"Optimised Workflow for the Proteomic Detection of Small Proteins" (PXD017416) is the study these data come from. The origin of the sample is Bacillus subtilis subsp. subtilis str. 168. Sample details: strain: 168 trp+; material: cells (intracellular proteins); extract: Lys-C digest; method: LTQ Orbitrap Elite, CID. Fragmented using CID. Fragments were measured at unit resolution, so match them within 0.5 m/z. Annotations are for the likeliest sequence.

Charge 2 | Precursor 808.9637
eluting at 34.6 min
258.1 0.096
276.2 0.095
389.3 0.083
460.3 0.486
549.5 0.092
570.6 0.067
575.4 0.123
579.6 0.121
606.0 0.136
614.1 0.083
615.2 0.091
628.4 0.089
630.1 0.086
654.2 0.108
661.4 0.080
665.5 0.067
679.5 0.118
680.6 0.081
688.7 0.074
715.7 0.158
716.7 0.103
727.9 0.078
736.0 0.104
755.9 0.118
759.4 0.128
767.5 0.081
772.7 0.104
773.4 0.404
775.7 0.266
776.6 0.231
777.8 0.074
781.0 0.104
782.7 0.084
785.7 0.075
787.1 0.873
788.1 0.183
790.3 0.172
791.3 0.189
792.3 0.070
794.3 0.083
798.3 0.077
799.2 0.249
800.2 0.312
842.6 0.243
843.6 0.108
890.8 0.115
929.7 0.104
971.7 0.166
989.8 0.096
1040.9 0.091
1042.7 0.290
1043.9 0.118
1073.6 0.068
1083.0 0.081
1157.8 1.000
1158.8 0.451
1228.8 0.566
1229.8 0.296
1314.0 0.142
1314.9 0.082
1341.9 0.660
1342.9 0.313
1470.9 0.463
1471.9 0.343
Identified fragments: b3 258.1; y2 276.2; y3 389.3; y4 460.3; b11-H2O 2+ 570.6; y5 575.4; b11 2+ 579.6; b6 628.4; y11 2+ 630.1; b14 2+ 736.0; p-H2O 2+ 800.2; b8 842.6; b8 M+1 843.6; b9 929.7; y9 989.8; b10 1042.7; b10 M+1 1043.9; b11 1157.8; b11 M+1 1158.8; b12 1228.8; b12 M+1 1229.8; b13 1341.9; b13 M+1 1342.9; b14 1470.9; b14 M+1 1471.9
Peptide call: SVATIRTLSIDAIEK - very strong, 99%
Modified residues: none | Molecular formula: C70H125N19O24 | Theoretical neutral mass: 1615.9145 Da | Explained intensity: 55% | Backbone bonds with an ion: 10 of 14 | From protein: Transketolase (tkt, P45694) | Species: Bacillus subtilis | Residues the ladder does not order: S1-A3, I5-R6, T7-L8